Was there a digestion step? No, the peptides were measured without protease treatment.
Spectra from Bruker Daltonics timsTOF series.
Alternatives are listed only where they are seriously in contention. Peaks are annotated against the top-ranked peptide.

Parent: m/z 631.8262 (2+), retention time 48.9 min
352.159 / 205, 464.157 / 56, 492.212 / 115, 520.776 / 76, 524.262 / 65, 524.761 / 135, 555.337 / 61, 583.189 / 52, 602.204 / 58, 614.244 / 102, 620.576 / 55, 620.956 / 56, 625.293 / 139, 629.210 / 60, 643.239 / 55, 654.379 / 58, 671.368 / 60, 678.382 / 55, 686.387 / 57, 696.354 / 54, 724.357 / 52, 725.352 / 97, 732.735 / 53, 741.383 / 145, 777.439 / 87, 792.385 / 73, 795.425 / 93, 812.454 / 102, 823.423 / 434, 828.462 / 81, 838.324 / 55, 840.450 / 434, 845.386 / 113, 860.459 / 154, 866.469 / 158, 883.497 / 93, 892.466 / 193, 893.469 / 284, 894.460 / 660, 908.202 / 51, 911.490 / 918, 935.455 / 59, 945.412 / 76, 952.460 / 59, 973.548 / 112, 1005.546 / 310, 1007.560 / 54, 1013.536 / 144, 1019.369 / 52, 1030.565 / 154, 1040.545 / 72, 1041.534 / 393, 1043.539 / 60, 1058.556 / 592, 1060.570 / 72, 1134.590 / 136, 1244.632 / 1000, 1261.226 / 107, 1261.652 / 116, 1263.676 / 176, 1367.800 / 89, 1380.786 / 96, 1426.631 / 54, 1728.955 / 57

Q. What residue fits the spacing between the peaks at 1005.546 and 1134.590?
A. The spacing comes out at 129.044. That corresponds to glutamate (E), residue mass 129.043.

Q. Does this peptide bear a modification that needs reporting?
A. Modifications to report: none.

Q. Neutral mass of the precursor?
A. Subtract 1.00728 from the m/z and multiply the result by 2: 1261.638 Da.

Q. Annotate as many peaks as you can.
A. 352.159 = y2 +FW, 777.439 = y6, 892.466 = y7 +D, 1005.546 = y8 +L, 1134.590 = y9 +E, 741.383 = b6, 840.450 = b7 +V, 911.490 = b8 +A, 1058.556 = b9 +F, 625.293 = b5-NH3, 724.357 = b6-NH3, 823.423 = b7-NH3, 893.469 = b8-H2O, 894.460 = b8-NH3, 1040.545 = b9-H2O, 1041.534 = b9-NH3, 520.776 = b9-H2O²⁺, 812.454 = a7, 883.497 = a8, 1030.565 = a9

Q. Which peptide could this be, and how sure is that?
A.
1. QELDRVVAFW - near certain

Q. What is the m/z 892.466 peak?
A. Identity of m/z 892.466: y7 - the last 7 residues (DRVVAFW), charge 1+.

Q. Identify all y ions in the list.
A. y2, y6, y7, y8 and y9.

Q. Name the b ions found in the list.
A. b6, b7, b8 and b9.

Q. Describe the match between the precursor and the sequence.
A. By calculation the m/z is 631.8300, which means an error of -6.1 ppm.